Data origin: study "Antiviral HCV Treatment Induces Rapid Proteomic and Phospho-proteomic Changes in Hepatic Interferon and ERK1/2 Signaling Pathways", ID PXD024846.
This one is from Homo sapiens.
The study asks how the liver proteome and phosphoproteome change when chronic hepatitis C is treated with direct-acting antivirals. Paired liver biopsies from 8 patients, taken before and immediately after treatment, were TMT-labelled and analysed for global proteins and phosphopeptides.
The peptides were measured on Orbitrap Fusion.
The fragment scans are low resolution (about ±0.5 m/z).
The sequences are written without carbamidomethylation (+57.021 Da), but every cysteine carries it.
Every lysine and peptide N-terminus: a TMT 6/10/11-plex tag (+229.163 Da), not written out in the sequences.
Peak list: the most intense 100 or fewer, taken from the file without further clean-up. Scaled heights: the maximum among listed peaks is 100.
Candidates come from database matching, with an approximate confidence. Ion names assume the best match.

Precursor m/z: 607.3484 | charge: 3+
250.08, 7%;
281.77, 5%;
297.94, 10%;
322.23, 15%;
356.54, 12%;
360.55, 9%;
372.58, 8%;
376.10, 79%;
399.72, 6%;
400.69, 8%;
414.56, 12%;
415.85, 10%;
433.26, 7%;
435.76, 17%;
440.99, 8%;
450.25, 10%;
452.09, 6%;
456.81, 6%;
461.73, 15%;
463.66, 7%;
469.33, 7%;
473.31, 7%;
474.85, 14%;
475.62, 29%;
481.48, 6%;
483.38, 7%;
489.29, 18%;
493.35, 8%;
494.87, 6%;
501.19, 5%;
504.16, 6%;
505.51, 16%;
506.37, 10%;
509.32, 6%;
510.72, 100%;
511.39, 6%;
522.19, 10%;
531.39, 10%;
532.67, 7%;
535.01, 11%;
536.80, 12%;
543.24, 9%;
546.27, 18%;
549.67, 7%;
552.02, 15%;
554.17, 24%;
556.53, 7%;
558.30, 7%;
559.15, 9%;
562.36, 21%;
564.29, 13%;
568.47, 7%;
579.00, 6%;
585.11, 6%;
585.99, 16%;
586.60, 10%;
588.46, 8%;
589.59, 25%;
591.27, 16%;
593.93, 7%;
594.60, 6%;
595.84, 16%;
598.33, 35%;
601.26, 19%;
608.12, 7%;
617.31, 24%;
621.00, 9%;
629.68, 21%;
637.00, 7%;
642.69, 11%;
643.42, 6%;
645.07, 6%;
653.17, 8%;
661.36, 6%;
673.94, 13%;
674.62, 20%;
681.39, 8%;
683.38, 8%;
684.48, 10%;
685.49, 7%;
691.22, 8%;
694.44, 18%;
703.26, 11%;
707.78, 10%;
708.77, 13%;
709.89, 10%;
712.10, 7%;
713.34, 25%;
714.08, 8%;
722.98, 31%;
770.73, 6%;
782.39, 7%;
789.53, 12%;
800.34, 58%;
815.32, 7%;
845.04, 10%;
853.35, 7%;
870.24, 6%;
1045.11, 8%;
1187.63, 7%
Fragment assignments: y4++ (322.23), y1 (376.10), b6++ (400.69), y7-H3PO4++ (461.73), y2 (489.29), y7++ (510.72), y3 (546.27), y8++ (554.17), p-H2O+++ (601.26), b11-H3PO4++ (617.31), y4 (643.42), b12-H3PO4++ (673.94), y11++ (703.26), b5 (713.34), b12++ (722.98), b6-H2O (782.39), b6 (800.34)
Peptide call: VSSPLSPLS(ph)PGIK, probability 99%
Modified residues: phosphorylation on S9
Formula: C74[13C]8H141N16[15N]2O25P
Calculated mass: 1819.0262 Da
Error: -1.6 ppm
Bonds covered: 7 of 12
Protein match: CTTNBP2 N-terminal-like protein (CTTNBP2NL, Q9P2B4)
Species: Homo sapiens
Precursor neutral mass: 1819.023 Da
Order not fixed by the main ion series: V1-S2, S3-L5, P7-S9